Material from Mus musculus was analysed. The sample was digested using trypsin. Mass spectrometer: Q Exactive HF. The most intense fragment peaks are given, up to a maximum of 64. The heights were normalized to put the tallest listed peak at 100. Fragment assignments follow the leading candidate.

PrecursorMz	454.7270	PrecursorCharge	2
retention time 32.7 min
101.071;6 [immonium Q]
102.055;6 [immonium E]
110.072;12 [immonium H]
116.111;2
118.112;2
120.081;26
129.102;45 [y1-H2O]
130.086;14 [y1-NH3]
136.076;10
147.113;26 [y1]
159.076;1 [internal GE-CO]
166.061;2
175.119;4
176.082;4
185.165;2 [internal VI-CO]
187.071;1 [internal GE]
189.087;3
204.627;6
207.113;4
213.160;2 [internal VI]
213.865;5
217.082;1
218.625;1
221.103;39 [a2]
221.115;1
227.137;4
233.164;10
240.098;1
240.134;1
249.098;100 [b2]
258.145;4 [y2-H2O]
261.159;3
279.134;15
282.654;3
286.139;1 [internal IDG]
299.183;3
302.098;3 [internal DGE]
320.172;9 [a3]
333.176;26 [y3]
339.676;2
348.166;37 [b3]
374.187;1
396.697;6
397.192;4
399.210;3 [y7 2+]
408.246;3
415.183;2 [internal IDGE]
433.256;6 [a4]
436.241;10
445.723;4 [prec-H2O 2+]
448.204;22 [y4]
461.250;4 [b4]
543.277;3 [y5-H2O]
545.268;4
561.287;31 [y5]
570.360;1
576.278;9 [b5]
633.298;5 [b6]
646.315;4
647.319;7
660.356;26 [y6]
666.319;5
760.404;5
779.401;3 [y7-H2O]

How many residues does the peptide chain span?
8 amino acid residues.

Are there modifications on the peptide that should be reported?
Yes: cyclisation to pyroglutamate on the N-terminus.

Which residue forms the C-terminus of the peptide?
Lysine, K.

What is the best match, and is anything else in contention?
{"(pyro)-QHVIDGEK": "near certain"}

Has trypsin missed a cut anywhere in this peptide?
Missed cleavages: none.